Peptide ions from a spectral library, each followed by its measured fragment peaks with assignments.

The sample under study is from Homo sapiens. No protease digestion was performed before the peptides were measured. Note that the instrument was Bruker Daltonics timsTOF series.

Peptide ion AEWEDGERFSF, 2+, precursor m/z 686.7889
288.129: 3
298.113: 3
387.164: 6 <b3>
400.674: 3
414.122: 3
431.165: 4
445.154: 3
486.695: 3
488.201: 4
516.203: 6 <b4>
524.207: 3
556.283: 7 <y4>
570.221: 5
576.238: 3
577.989: 3
578.738: 9
590.252: 3
595.269: 4
604.270: 5
613.259: 3
614.275: 6
631.251: 6
641.195: 3
664.287: 6
665.630: 3
668.786: 5
670.252: 4 <b6-H2O>
677.788: 7 <prec-H2O++>
692.295: 3
710.299: 5
714.875: 3
739.496: 3
742.347: 53 <y6>
757.300: 4
816.440: 3
818.301: 3
821.344: 7
845.156: 3
857.373: 100 <y7>
893.466: 5
920.382: 8
939.397: 4
956.374: 3 <b8-NH3>
968.402: 13 <y8-H2O>
973.397: 11 <b8>
986.417: 75 <y8>
989.466: 11
994.422: 3
1007.419: 5
1081.411: 7
1100.440: 5
1109.480: 5
1119.485: 3
1120.493: 19
1137.456: 13
1153.481: 5
1155.465: 28 <y9-NH3>
1172.500: 80 <y9>
1174.497: 11
1209.523: 3
1243.512: 3
1301.531: 6 <y10>
1311.568: 5
1371.646: 14
Confidence: almost certain, 99%